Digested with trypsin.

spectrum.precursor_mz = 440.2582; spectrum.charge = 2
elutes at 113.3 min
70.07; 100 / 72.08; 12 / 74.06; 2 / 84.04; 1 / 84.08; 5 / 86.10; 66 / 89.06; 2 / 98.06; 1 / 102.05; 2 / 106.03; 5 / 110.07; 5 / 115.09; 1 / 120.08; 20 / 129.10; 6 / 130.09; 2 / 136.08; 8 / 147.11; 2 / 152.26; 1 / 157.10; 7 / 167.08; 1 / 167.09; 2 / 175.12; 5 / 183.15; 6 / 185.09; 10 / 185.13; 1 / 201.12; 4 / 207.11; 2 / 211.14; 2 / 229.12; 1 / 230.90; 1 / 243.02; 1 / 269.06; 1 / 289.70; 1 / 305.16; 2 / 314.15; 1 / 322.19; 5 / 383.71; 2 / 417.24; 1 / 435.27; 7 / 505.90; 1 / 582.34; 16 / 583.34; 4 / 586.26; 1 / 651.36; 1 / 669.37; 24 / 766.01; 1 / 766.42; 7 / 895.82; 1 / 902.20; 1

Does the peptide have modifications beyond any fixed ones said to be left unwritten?
The answer is no.

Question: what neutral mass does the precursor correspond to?
M = (m/z − 1.00728) × 2 = 878.502 Da.

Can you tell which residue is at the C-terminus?
Residue: arginine (R).

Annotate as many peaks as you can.
175.12 = y1 | 322.19 = y2 | 435.27 = y3 | 582.34 = y4 | 669.37 = y5 | 766.42 = y6 | 383.71 = y6++ | 211.14 = b2 | 305.16 = y2-NH3 | 651.36 = y5-H2O | 183.15 = a2 | 157.10 = int PS-CO | 167.08 = int PS-H2O | 185.09 = int PS | 70.07 = imm(P) | 86.10 = imm(L/I) | 120.08 = imm(F)

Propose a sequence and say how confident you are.
LPSFIFR (confidence 99%)

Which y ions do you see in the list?
y1, y2, y3, y4, y5 and y6.

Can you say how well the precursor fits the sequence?
That is an error of +0.5 ppm, since the calculated m/z is 440.2580.

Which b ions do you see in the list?
b2.

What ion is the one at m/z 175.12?
At m/z 175.12 the ion is y1, which denotes the last residue (R), charge 1+.